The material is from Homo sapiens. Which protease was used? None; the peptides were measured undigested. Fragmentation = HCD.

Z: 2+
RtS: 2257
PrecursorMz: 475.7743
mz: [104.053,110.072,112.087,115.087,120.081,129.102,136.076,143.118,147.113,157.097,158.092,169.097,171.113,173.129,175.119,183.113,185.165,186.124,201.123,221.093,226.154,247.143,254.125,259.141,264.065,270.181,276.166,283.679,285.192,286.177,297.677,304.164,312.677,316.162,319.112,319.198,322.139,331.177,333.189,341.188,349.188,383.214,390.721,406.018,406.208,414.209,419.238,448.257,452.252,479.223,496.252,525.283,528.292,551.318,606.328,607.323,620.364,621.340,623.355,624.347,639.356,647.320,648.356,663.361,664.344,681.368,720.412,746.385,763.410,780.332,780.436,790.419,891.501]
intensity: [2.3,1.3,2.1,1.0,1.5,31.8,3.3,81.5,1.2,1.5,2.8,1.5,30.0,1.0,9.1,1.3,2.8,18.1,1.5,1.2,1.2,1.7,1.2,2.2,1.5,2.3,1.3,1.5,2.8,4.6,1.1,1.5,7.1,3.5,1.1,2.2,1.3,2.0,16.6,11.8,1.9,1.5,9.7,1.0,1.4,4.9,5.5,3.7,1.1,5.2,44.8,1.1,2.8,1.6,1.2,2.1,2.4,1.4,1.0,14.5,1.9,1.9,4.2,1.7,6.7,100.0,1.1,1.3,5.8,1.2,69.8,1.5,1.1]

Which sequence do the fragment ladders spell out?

Precursor: m/z 475.7743; charge: 2+; neutral mass: 949.534 Da.

Starting from water plus a proton (19.018), the y series reads from the C-terminus:
y1 175.119: +156.101 = R
y2 276.166: +101.047 = T
y3 333.189: +57.023 = G
y4 496.252: +163.063 = Y
y5 624.347: +128.095 = K
y6 681.368: +57.021 = G
y7 780.436: +99.068 = V
Spacing between the final y ion and MH+: 170.11 = a gap that may be A + V, or G + L/I (this step gives no order)

Starting from a proton (1.007), the b series reads from the N-terminus:
b2 171.113: +170.106 = a gap that may be A + V, or G + L/I (this step gives no order)
b3 270.181: +99.068 = V

Together the steps give {170.106}VGKYGTR, with each open stretch written as its mass.

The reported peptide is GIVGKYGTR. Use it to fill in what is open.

- GI: calculated 170.106, observed 170.106
Total: 949.535 Da calculated, 949.534 Da from the precursor.

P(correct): 99%
Labelled peaks: imm. R-NH3 at 112.087; int. VG-CO at 129.102; imm. Y at 136.076; a2 at 143.118; int. VG at 157.097; y1-NH3 at 158.092; b2 at 171.113; y1 at 175.119; int. GK at 186.124; int. YG at 221.093; y2-NH3 at 259.141; b3 at 270.181; y2 at 276.166; int. VGK at 285.192; y5-NH3^2+ at 304.164; y5^2+ at 312.677; y3-NH3 at 316.162; int. YGT at 322.139; y3 at 333.189; y6^2+ at 341.188; int. GKY at 349.188; y7^2+ at 390.721; int. GKYG at 406.208; int. VGKY at 448.257; y4-NH3 at 479.223; y4 at 496.252; y5-NH3 at 607.323; y5 at 624.347; y6-H2O at 663.361; y6-NH3 at 664.344; y6 at 681.368; y7-NH3 at 763.410; y7 at 780.436